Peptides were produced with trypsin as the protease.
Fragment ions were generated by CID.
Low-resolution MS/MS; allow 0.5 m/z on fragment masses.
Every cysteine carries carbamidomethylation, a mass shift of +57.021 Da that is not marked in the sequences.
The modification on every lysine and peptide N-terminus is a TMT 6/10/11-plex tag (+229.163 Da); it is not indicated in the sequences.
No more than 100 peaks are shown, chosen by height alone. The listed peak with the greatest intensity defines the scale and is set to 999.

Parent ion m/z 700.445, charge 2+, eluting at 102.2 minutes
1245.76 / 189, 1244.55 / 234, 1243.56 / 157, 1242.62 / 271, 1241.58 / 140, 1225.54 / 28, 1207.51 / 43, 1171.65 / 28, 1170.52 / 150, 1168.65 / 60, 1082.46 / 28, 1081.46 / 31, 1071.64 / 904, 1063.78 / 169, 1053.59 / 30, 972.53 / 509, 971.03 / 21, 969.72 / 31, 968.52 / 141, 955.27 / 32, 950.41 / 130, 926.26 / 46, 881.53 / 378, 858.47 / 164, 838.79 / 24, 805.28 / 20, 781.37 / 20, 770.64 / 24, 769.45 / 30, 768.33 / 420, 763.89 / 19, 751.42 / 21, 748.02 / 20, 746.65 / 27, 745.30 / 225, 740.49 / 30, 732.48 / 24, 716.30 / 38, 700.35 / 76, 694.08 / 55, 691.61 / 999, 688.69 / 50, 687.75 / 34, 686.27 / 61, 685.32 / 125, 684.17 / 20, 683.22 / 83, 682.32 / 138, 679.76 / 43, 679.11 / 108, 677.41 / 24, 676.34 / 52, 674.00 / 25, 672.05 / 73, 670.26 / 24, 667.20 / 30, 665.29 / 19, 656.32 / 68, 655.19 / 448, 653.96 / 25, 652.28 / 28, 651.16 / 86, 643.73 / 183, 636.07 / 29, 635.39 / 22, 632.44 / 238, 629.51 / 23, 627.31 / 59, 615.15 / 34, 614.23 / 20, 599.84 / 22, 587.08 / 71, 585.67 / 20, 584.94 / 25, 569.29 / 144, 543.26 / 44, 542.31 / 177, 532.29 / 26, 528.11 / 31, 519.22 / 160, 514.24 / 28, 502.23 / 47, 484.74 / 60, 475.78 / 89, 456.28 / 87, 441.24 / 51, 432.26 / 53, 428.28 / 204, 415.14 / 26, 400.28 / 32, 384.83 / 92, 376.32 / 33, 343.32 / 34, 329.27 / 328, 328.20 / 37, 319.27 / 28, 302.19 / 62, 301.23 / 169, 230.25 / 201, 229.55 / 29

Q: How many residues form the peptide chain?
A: A total of 11 residues.

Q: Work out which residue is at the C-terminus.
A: It is arginine (R).

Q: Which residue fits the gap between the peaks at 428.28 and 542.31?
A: That is a gap of 114.03, so it matches asparagine (N) (residue mass 114.04).

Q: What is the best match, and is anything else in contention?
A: VVNLLLSLSGR
Match probability: 99%

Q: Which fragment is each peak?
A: 301.23 is a1 | 319.27 is y3 | 329.27 is b1 | 400.28 is a2 | 415.14 is y4-NH3 | 428.28 is b2 | 432.26 is y4 | 502.23 is y5-NH3 | 514.24 is a3 | 519.22 is y5 | 542.31 is b3 | 543.26 is b3 isotope | 614.23 is y6-H2O | 627.31 is a4 | 632.44 is y6 | 655.19 is b4 | 656.32 is b4 isotope | 691.61 is parent-H2O++ | 745.30 is y7 | 751.42 is b5-NH3 | 768.33 is b5 | 769.45 is b5 isotope | 858.47 is y8 | 881.53 is b6 | 968.52 is b7 | 972.53 is y9 | 1063.78 is b8-H2O | 1071.64 is y10 | 1168.65 is b9

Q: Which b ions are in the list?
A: b1, b2, b3, b4, b5, b6, b7 and b9.

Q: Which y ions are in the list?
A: y3, y4, y5, y6, y7, y8, y9 and y10.

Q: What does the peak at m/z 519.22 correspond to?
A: You are looking at y5 at m/z 519.22, which corresponds to the last 5 residues (SLSGR), charge 1+.